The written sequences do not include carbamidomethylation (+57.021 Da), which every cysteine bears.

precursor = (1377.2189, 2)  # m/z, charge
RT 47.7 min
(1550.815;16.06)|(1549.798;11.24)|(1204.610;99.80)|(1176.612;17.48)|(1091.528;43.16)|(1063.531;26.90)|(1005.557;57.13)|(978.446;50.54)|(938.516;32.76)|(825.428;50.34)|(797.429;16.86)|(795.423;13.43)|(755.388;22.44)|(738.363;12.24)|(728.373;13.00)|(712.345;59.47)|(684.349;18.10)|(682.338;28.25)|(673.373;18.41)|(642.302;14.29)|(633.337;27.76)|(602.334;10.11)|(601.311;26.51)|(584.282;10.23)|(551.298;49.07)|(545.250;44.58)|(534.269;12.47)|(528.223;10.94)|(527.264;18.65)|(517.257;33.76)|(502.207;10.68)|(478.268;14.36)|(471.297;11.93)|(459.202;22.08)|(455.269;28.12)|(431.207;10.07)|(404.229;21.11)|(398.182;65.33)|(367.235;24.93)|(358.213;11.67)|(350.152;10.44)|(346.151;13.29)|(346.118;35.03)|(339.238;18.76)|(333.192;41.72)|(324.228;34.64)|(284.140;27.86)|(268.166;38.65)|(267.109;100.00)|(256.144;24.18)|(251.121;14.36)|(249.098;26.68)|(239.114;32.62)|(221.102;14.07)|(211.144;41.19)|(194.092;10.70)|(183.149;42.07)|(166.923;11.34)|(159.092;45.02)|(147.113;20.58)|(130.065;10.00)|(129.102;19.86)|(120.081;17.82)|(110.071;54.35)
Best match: HEPIGVCGQIIPWNFPLLMFAWK (secure, 99%)
Calculated monoisotopic mass: 2752.4022 Da; Precursor error: +7.6 ppm; From protein: Retinal dehydrogenase 2 (ALDH1A2, O94788); Protein positions: 174-196; Protein's organism: Homo sapiens; Precursor neutral mass: 2752.423 Da
Ion assignments: 110.071 is H immonium, 120.081 is F immonium, 129.102 is y1-H2O, 147.113 is y1, 159.092 is W immonium, 183.149 is PI-CO internal, 211.144 is PI internal, 239.114 is a2, 249.098 is b2-H2O, 256.144 is PW-CO internal, 267.109 is b2, 268.166 is PIG internal, 284.140 is PW internal, 324.228 is IIP internal, 333.192 is y2, 346.118 is CGQ internal, 346.151 is b3-H2O, 350.152 is MFA internal, 358.213 is FPL internal, 367.235 is PIGV internal, 398.182 is PWN internal, 404.229 is y3, 455.269 is PLLM internal, 459.202 is CGQI internal, 471.297 is FPLL internal, 527.264 is PIGVC internal, 534.269 is b5, 545.250 is PWNF internal, 551.298 is y4, 584.282 is PIGVCG internal, 602.334 is PLLMF internal, 633.337 is b6, 642.302 is PWNFP internal, 673.373 is PLLMFA internal, 682.338 is y5, 755.388 is PWNFPL internal, 795.423 is y6, 978.446 is b9, 1005.557 is y8, 1063.531 is a10, 1091.528 is b10, 1176.612 is a11, 1204.610 is b11, 1549.798 is y12

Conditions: The sample derives from Homo sapiens. Recorded for this sample: clinical group: histologically normal; time: fetal; material: ovary; extract: basic reversed-phase peptide fractionation; method: basic reversed-phase fractionation, LTQ Orbitrap Velos; fraction: 04. Protein cleavage by trypsin. Peptides were fragmented with HCD.